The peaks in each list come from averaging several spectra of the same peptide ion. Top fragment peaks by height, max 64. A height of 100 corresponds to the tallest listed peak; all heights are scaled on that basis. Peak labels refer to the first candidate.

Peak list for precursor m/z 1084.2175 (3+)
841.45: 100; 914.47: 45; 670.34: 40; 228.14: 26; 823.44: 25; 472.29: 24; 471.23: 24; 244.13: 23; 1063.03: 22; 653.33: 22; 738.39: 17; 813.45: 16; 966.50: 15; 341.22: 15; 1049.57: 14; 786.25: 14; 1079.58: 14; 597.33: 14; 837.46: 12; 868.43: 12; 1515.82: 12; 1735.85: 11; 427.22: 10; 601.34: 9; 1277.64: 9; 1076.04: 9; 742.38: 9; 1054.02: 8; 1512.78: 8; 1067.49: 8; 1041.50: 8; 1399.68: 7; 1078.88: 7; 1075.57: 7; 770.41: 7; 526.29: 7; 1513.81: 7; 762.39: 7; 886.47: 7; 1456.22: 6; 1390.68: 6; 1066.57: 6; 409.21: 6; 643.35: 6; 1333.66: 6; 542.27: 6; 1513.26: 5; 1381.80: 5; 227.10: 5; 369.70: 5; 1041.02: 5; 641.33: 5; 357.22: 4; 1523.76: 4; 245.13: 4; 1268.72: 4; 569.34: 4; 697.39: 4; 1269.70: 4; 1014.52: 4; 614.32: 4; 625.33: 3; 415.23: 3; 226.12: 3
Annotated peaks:
  472.29 y4
  601.34 y5 +E
  738.39 y6 +H
  369.70 y6++
  837.46 y7 +V
  966.50 y8 +E
  1079.58 y9 +L
  1523.76 y13
  762.39 y13++
  1735.85 y15 +PD
  868.43 y15++
  1277.64 y22++
  228.14 b2 +VQ
  341.22 b3 +I
  569.34 b5 +ID
  697.39 b6 +Q
  1515.82 b13
  245.13 y2-NH3
  357.22 y3-H2O
  1390.68 y24-NH3++
  427.22 internal EPLS
Assignment: VQIIDQPVKYTTEPDGSNWLEVHEPLSR (prob. 90%)
Cleavages seen: 12 of 27
Residues the ladder does not order: V1-Q2, I4-D5, P7-E13, P14-D15, G16-W19, P25-R28

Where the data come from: Organism(s): Escherichia coli. Fragmentation type: HCD.